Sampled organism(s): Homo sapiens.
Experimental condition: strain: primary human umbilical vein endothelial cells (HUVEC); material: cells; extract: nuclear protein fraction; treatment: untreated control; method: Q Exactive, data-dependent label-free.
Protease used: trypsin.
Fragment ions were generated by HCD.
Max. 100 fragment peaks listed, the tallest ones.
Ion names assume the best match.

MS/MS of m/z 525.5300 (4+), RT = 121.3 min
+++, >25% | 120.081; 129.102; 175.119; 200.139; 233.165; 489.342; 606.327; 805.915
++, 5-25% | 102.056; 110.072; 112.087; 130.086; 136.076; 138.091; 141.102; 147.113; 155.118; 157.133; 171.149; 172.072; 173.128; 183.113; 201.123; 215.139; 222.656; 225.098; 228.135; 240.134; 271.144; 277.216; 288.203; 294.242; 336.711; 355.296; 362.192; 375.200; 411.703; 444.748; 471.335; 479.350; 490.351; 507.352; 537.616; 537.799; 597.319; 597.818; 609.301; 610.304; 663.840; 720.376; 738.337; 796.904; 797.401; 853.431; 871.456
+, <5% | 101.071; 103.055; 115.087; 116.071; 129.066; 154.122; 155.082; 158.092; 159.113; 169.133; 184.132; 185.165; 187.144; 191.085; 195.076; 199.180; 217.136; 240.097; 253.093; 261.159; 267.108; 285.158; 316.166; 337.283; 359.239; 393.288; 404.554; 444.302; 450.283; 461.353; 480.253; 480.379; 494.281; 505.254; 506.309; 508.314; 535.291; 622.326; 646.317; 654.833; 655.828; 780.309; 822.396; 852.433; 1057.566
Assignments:
mz,ion
120.08,imm F
200.14,a_2+
606.33,y_10++
175.12,y_1+
233.17,LF-CO internal
805.92,y_14++
110.07,imm H
537.80,y_9++
663.84,y_11++
228.14,b_2+
797.40,y_14-NH3++
375.20,b_3+
102.06,imm E
537.62,y_14+++
172.07,GN internal
597.82,y_10-NH3++
796.90,y_14-H2O++
871.46,y_7-NH3+
225.10,HS internal
597.32,y_10-H2O++
720.38,y_12++
222.66,y_3++
444.75,y_7++
112.09,imm R-NH3
336.71,y_5++
253.09,DH internal
404.55,y_10+++
261.16,LF internal
494.28,y_8++
158.09,y_1-NH3+
1057.57,y_9-NH3+
654.83,y_11-H2O++
285.16,IGN internal
444.30,y_3+
Leading candidate: NLFIGNLDHSVSEVELRR as its M+1 isotope, high, 85%; something else, very low, 15%
PTMs: none
Elemental formula: C91H148N28O29
Calculated monoisotopic mass: 2097.0967 Da
Share of listed intensity explained: 54%
Backbone bonds with an ion: 12 of 17
Protein match: Putative RNA-binding protein 15B (RBM15B, Q8NDT2)
Protein positions: 338-355
Organism: Homo sapiens
Stretches of unproven order: N1-L2, G5-N6, S12-E13, V14-E15, L16-R17